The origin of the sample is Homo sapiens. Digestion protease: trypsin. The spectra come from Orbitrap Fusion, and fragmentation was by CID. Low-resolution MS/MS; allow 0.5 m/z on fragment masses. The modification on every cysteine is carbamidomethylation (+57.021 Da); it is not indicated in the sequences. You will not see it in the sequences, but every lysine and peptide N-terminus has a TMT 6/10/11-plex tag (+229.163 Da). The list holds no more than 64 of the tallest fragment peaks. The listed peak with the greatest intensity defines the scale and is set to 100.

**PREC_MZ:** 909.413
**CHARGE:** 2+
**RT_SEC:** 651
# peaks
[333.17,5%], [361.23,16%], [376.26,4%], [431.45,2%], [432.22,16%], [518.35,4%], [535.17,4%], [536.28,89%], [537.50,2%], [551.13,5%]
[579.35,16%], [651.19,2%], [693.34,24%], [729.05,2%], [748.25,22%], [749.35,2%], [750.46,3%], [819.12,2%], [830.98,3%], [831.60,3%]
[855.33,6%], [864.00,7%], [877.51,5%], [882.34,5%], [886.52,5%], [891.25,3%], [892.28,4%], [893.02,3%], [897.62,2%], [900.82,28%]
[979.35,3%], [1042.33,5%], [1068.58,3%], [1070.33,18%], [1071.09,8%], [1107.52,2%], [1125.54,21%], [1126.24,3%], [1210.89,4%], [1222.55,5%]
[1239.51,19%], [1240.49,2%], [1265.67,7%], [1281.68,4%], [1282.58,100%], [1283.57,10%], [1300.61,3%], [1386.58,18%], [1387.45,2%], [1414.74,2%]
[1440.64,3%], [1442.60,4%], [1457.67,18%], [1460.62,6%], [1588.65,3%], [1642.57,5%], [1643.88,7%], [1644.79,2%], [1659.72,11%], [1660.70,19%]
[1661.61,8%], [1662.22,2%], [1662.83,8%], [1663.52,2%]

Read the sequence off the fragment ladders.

The precursor ion (m/z 909.413, charge 2+) has a neutral mass of 1816.811 Da.

The y ladder begins at 19.018 (water plus a proton) and is read from the C-terminus:
y1 376.26: +357.24 = K(+229.16)
y2 536.28: +160.02 = C(+57.02)
y3 651.19: +114.91 = D
y4 748.25: +97.06 = P
y6 1068.58: +320.33 = a mass that would fit C(+57.02) + C(+57.02)
y7 1125.54: +56.96 = G
y8 1239.51: +113.97 = N
y9 1386.58: +147.07 = F
y10 1457.67: +71.09 = A
Going from the last y ion to the whole peptide (MH+): 360.15 = M with the terminal +229.16

From the N-terminus, the b series, with one proton (1.007) as its origin:
b1 361.23: +360.22 = M with the terminal +229.16
b2 432.22: +70.99 = A
b3 579.35: +147.13 = F
b4 693.34: +113.99 = N
b5 750.46: +57.12 = G
b7 1070.33: +319.87 = a mass that would fit C(+57.02) + C(+57.02)
b9 1282.58: +212.25 = possibly D + P, or L/I + V
b10 1442.60: +160.02 = C(+57.02)
Remaining mass between the last b ion and MH+ - H2O: 357.21 = K(+229.16)

Sequence with mass gaps: MAFNG[319.87]PDCK.

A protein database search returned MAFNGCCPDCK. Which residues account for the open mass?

The gap of 319.87 is C(+57.02)C(+57.02), calculated 320.061.
The peptide's calculated mass is 1816.813 Da.

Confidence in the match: near certain
Fragment annotation: {"333.17": "a1", "361.23": "b1", "376.26": "y1", "432.22": "b2", "518.35": "y2-H2O", "536.28": "y2", "579.35": "b3", "651.19": "y3", "693.34": "b4", "748.25": "y4", "749.35": "y4 13C", "750.46": "b5", "1068.58": "y6", "1070.33": "b7", "1107.52": "y7-H2O", "1125.54": "y7", "1222.55": "y8-NH3", "1239.51": "y8", "1240.49": "y8 13C", "1282.58": "b9", "1283.57": "b9 13C", "1386.58": "y9", "1387.45": "y9 13C", "1440.64": "y10-NH3", "1442.60": "b10", "1457.67": "y10"}